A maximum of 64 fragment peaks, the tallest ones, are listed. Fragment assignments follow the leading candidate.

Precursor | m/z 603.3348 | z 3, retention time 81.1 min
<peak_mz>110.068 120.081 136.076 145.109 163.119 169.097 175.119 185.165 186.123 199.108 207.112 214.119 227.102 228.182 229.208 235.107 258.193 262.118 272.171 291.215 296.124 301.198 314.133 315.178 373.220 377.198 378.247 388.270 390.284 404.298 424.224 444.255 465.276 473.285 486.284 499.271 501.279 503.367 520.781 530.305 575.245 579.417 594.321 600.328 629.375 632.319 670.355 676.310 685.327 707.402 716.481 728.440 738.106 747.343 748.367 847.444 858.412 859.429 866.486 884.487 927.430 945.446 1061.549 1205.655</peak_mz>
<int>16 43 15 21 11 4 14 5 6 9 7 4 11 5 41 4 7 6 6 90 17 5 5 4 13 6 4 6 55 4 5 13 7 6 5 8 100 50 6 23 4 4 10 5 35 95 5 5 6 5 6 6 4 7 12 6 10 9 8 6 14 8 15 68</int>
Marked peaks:
291.215 → y1 +K(+144.10)
390.284 → y2 +V
503.367 → y3 +L
716.481 → y5 +NV
258.193 → b1 +(+144.10)-I
373.220 → b2 +D
444.255 → b3 +A
501.279 → b4 +G
632.319 → b5 +M
858.412 → b7 +PE
945.446 → b8 +S
927.430 → b8-H2O
473.285 → a4
186.123 → int. NV-CO
199.108 → int. PE-CO
207.112 → int. SF-CO
214.119 → int. NV
227.102 → int. PE
235.107 → int. SF
262.118 → int. FN
296.124 → int. PES-H2O
314.133 → int. PES
575.245 → int. PESFN
120.081 → immonium F
145.109 → tag ion
Candidate: (+144.10)-IDAGMPESFNVLVK(+144.10)
Confidence: firm, 99%
Monoisotopic mass: 1806.9793 Da | Mass error: +1.8 ppm | Share of listed intensity explained: 59% | Organism: Neisseria gonorrhoeae

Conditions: Organism(s): Neisseria gonorrhoeae. Experimental condition: material: cells; medium: GC agar; time: 20 h growth; extract: whole-cell lysate, tryptic peptides; itraq channels: reference strain ATCC 49226 (114) and three cephalosporin-resistant clinical isolates (115, 116, 117). The peptides result from digestion with trypsin. Which instrument? Q Exactive.